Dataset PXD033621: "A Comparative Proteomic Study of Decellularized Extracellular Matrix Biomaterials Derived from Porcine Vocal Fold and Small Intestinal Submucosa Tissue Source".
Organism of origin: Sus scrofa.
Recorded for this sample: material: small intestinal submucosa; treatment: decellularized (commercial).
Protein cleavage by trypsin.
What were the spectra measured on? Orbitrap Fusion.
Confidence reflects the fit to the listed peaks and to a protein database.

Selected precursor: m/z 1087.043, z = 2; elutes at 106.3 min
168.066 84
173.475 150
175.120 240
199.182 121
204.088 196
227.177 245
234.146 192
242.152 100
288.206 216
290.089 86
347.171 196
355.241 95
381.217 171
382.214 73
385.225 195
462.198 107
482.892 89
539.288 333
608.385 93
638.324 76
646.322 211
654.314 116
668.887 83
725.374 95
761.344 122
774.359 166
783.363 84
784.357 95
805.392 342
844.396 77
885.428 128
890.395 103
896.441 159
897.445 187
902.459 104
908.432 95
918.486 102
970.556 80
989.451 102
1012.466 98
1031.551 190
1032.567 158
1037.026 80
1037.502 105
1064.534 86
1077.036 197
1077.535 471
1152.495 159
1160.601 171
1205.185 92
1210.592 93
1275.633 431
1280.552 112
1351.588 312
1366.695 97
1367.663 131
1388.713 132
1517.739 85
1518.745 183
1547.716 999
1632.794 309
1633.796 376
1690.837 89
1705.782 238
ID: ILLQGTPVAQM[+31.9898]VEDAIDGDR
Match confidence: strong, 90%
Modified residues: dioxidation on M11 | Formula: C91H153N25O34S | Explained intensity: 33% | Backbone bonds with an ion: 13 of 19 | Measured neutral mass: 2172.071 Da | Order not shown by the fragments: L3-Q4, G5-T6, P7-V8, A15-I16, G18-D19
What each peak is: 175.120 = y_1+, 199.182 = a_2+, 227.177 = b_2+, 347.171 = y_3+, 462.198 = y_4+, 608.385 = b_6-H2O+, 646.322 = y_6+, 761.344 = y_7+, 774.359 = y_14++, 844.396 = y_16-H2O++, 890.395 = y_8+, 989.451 = y_9+, 1152.495 = y_10+, 1280.552 = y_11+, 1351.588 = y_12+, 1547.716 = y_14+, 1705.782 = y_16+